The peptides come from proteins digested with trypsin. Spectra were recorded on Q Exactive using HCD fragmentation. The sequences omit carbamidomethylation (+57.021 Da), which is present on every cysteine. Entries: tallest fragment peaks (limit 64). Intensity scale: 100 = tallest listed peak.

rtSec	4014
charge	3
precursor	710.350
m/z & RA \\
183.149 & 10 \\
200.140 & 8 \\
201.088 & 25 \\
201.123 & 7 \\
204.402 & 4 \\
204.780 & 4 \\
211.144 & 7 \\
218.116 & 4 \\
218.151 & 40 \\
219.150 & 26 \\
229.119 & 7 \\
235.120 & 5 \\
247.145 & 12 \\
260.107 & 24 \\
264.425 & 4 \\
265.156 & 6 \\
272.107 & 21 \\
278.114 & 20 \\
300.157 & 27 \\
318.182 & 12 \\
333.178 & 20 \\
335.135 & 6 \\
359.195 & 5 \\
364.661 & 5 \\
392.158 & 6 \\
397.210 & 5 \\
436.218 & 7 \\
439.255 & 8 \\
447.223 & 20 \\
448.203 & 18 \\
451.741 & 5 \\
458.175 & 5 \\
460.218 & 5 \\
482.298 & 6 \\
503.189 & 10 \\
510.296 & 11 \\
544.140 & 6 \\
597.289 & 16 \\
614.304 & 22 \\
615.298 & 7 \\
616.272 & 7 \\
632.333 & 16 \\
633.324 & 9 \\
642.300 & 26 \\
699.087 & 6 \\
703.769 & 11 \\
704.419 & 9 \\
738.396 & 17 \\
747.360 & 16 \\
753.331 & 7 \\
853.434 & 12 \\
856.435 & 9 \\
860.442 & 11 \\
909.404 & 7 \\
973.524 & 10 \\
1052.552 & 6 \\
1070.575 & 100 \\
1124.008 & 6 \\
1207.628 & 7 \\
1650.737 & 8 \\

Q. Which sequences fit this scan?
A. GTMQGGYNIHPLIDALDDAK
Confidence: 0.99
Alternatives: none in contention

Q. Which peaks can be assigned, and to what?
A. int(PL-CO) = 183.149, y2-H2O = 200.140, y2-NH3 = 201.123, int(PL) = 211.144, y2 = 218.151, int(ID) = 229.119, int(HP) = 235.120, int(MQ) = 260.107, b3-H2O = 272.107, int(YN) = 278.114, int(IDA) = 300.157, y3 = 333.178, int(GYN) = 335.135, int(GGYN) = 392.158, int(PLID) = 439.255, y4 = 448.203, b5-NH3 = 458.175, int(PLIDA) = 510.296, y6-H2O = 614.304, y6-NH3 = 615.298, y6 = 632.333, y7 = 747.360, y16 2+ = 856.435, y8 = 860.442, y9 = 973.524, y10-H2O = 1052.552, y10 = 1070.575, y11 = 1207.628

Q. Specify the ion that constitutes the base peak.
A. Ion: y10. m/z: 1070.575. Corresponds to the last 10 residues (PLIDALDDAK), charge 1+.

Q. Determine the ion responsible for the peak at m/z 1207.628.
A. At m/z 1207.628 the ion is y11, which denotes the last 11 residues (HPLIDALDDAK), charge 1+.